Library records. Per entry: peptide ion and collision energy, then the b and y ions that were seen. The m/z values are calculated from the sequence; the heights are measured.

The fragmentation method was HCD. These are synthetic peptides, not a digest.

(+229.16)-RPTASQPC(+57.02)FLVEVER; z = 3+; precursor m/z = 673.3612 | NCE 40
175.119:999 (y1)
193.639:40 (b1++)
292.690:40 (b3++)
304.162:100 (y2)
328.208:40 (b4++)
371.724:210 (b5++)
386.271:250 (b1)
403.230:420 (y3)
435.753:619 (b6++)
483.324:10 (b2)
484.280:180 (b7++)
532.273:370 (y4)
564.295:490 (b8++)
574.792:20 (y9++)
631.341:659 (y5)
637.829:340 (b9++)
638.821:120 (y10++)
655.409:60 (b4)
694.371:200 (b10++)
742.441:320 (b5)
743.906:50 (b11++)
744.425:649 (y6)
808.427:50 (b12++)
870.500:450 (b6)
891.493:629 (y7)
922.482:40 (b14++)
1051.524:470 (y8)
1127.583:60 (b8)
1148.577:679 (y9)
1274.651:40 (b9)
1276.635:20 (y10)
1363.667:30 (y11)
1387.735:10 (b10)
1632.805:20 (y14)

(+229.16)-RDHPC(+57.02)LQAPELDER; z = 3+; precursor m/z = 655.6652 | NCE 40
175.119:559 (y1)
251.153:140 (b2++)
304.162:999 (y2)
319.682:110 (b3++)
368.209:50 (b4++)
386.271:110 (b1)
419.188:50 (y3)
448.224:230 (b5++)
501.298:350 (b2)
504.766:150 (b6++)
532.273:110 (y4)
568.795:330 (b7++)
604.314:90 (b8++)
638.357:210 (b3)
661.315:80 (y5)
717.362:70 (b10++)
735.410:30 (b4)
758.368:370 (y6)
829.405:180 (y7)
831.417:80 (b12++)
957.464:110 (y8)
1008.525:70 (b6)
1070.548:100 (y9)
1136.583:60 (b7)
1207.620:40 (b8)
1230.578:40 (y10)
1327.631:40 (y11)

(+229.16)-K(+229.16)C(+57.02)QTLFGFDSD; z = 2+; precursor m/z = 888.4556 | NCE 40
134.045:102 (y1)
221.077:285 (y2)
336.104:41 (y3)
545.328:999 (b5++)
587.428:367 (b1)
618.862:367 (b6++)
647.373:347 (b7++)
720.907:20 (b8++)
747.459:122 (b2)
778.421:143 (b9++)
875.517:245 (b3)
976.565:285 (b4)
1089.649:122 (b5)
1236.718:41 (b6)
1293.739:41 (b7)

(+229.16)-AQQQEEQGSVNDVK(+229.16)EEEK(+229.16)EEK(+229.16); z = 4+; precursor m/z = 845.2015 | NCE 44
301.207:849 (b1)
376.276:340 (y1)
429.266:999 (b2)
496.313:60 (y4++)
505.318:230 (y2)
557.324:709 (b3)
560.834:20 (y5++)
612.362:60 (y9+++)
625.356:40 (y6++)
634.361:160 (y3)
685.383:539 (b4)
689.877:40 (y7++)
814.426:480 (b5)
915.482:130 (b18+++)
918.040:40 (y9++)
943.468:340 (b6)
991.619:80 (y4)
1026.533:30 (y20+++)
1071.527:100 (b7)
1120.661:50 (y5)
1128.548:100 (b8)
1129.569:30 (b16++)
1215.580:80 (b9)
1249.704:60 (y6)
1378.747:70 (y7)
1428.692:20 (b11)
1543.719:50 (b12)

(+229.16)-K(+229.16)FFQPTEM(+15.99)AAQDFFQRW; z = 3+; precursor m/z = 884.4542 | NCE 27
205.097:30 (y1)
361.198:110 (y2)
367.752:50 (b2++)
441.286:190 (b3++)
489.257:90 (y3)
505.315:999 (b4++)
553.842:50 (b5++)
587.428:20 (b1)
604.366:220 (b6++)
636.325:100 (y4)
658.298:20 (y10++)
668.887:460 (b7++)
734.497:20 (b2)
742.405:300 (b8++)
777.923:310 (b9++)
783.394:350 (y5)
813.442:230 (b10++)
821.870:240 (y13++)
877.471:150 (b11++)
881.565:60 (b3)
898.421:210 (y6)
934.984:390 (b12++)
1008.519:70 (b13++)
1009.624:290 (b4)
1026.479:170 (y7)
1082.053:40 (b14++)
1097.516:180 (y8)
1146.082:50 (b15++)
1168.553:120 (y9)
1315.589:90 (y10)
1444.631:30 (y11)
1642.732:60 (y13)

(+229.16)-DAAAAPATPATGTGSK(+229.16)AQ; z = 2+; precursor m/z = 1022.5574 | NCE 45
345.197:709 (b1)
416.234:639 (b2)
487.271:999 (b3)
558.308:729 (b4)
575.371:60 (y3)
629.346:280 (b5)
662.403:30 (y4)
719.425:50 (y5)
726.398:20 (b6)
797.435:30 (b7)
820.473:20 (y6)
877.494:40 (y7)
898.483:10 (b8)
978.542:30 (y8)
1049.579:10 (y9)
1146.632:50 (y10)

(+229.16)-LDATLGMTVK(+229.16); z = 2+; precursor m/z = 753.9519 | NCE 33
343.254:400 (b1)
376.276:789 (y1)
458.281:999 (b2)
475.344:290 (y2)
529.318:280 (b3)
576.392:260 (y3)
630.366:360 (b4)
707.432:120 (y4)
743.450:390 (b5)
764.454:549 (y5)
800.472:270 (b6)
877.538:240 (y6)
931.512:260 (b7)
978.586:210 (y7)
1032.560:110 (b8)
1049.623:500 (y8)
1131.628:170 (b9)
1164.650:370 (y9)

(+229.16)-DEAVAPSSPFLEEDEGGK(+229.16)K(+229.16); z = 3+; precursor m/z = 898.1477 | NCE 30
345.197:260 (b1)
367.270:30 (y2++)
376.276:180 (y1)
395.781:60 (y3++)
424.292:330 (y4++)
474.240:290 (b2)
488.813:709 (y5++)
545.277:430 (b3)
546.327:130 (y6++)
610.848:170 (y7++)
644.345:729 (b4)
675.369:80 (y8++)
715.382:999 (b5)
731.911:110 (y9++)
733.534:30 (y2)
790.555:40 (y3)
805.445:20 (y10++)
812.435:20 (b6)
847.577:150 (y4)
853.972:330 (y11++)
899.467:150 (b7)
941.004:50 (y13++)
976.619:90 (y5)
986.499:170 (b8)
989.530:490 (y14++)
1025.049:230 (y15++)
1074.583:50 (y16++)
1091.646:100 (y6)
1110.102:60 (y17++)
1159.084:30 (b18++)
1174.623:30 (y18++)
1220.689:90 (y7)
1230.620:30 (b10)
1343.704:20 (b11)
1349.731:80 (y8)
1462.815:30 (y9)
1472.747:20 (b12)
1609.884:20 (y10)
1706.937:30 (y11)
1716.817:30 (b14)
1978.053:10 (y14)

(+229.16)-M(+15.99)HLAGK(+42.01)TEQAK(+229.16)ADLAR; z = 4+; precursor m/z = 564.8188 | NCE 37
175.119:200 (y1)
246.156:50 (y2)
257.636:410 (b2++)
314.178:260 (b3++)
349.696:140 (b4++)
359.240:450 (y3)
377.206:100 (b1)
378.207:60 (b5++)
451.785:140 (y6++)
463.260:100 (b6++)
474.267:60 (y4)
487.303:230 (y7++)
501.289:20 (y11+++)
513.784:30 (b7++)
514.265:949 (b2)
520.297:20 (y12+++)
545.304:100 (y5)
551.333:360 (y8++)
578.305:30 (b8++)
615.854:460 (y9++)
627.349:120 (b3)
633.345:20 (b13+++)
666.378:999 (y10++)
671.040:30 (b14+++)
698.386:60 (b4)
751.430:160 (y11++)
755.407:50 (b5)
779.941:949 (y12++)
815.460:729 (y13++)
872.002:40 (y14++)
925.513:30 (b6)
1331.748:20 (y10)

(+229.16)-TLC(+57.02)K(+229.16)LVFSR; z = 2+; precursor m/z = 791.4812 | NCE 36
175.119:939 (y1)
262.151:200 (y2)
331.218:679 (b1)
409.219:360 (y3)
444.302:270 (b2)
481.299:140 (b4++)
489.819:90 (y6++)
508.288:160 (y4)
537.841:539 (b5++)
569.834:90 (y7++)
587.375:999 (b6++)
604.333:160 (b3)
621.372:280 (y5)
626.376:210 (y8++)
660.909:649 (b7++)
704.425:470 (b8++)
961.591:290 (b4)
978.630:200 (y6)
1074.675:270 (b5)
1138.660:390 (y7)
1173.743:290 (b6)
1251.745:629 (y8)
1320.811:200 (b7)
1407.843:679 (b8)

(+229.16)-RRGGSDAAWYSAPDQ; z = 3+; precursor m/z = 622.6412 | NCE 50
147.076:330 (y1)
262.103:380 (y2)
328.711:10 (b4++)
359.156:160 (y3)
372.227:100 (b5++)
386.271:60 (b1)
429.741:999 (b6++)
465.259:250 (b7++)
500.778:260 (b8++)
593.818:80 (b9++)
675.349:20 (b10++)
743.447:20 (b5)
858.474:20 (b6)
929.511:40 (b7)
1000.549:50 (b8)

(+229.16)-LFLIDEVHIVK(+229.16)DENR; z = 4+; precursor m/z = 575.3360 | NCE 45
175.119:270 (y1)
289.162:150 (y2)
343.254:739 (b1)
413.905:50 (y8+++)
418.204:340 (y3)
445.748:70 (y5++)
490.323:999 (b2)
495.283:370 (y6++)
533.231:70 (y4)
551.825:370 (y7++)
603.407:789 (b3)
620.354:170 (y8++)
669.888:20 (y9++)
716.491:160 (b4)
791.923:20 (y11++)
831.518:619 (b5)
848.465:10 (y12++)
890.489:40 (y5)
960.560:280 (b6)
989.558:90 (y6)
1059.629:60 (b7)
1102.642:60 (y7)
1239.701:20 (y8)

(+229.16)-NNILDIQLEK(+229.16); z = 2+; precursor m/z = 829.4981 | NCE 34
344.213:390 (b1)
376.276:819 (y1)
458.256:579 (b2)
505.318:380 (y2)
571.340:569 (b3)
618.402:310 (y3)
684.424:280 (b4)
746.461:290 (y4)
799.451:999 (b5)
859.545:549 (y5)
912.535:200 (b6)
974.572:220 (y6)
1040.594:180 (b7)
1087.656:260 (y7)
1153.678:90 (b8)
1200.740:70 (y8)
1282.720:110 (b9)
1314.783:60 (y9)

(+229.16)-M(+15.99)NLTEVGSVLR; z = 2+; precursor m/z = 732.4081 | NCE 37
175.119:999 (y1)
288.203:80 (y2)
377.206:130 (b1)
387.271:60 (y3)
474.303:50 (y4)
491.249:60 (b2)
531.325:180 (y5)
604.333:70 (b3)
630.393:509 (y6)
705.380:50 (b4)
759.436:230 (y7)
834.423:200 (b5)
860.484:350 (y8)
933.491:50 (b6)
973.568:210 (y9)
990.513:30 (b7)
1077.545:90 (b8)
1087.611:549 (y10)
1176.613:40 (b9)
1289.697:50 (b10)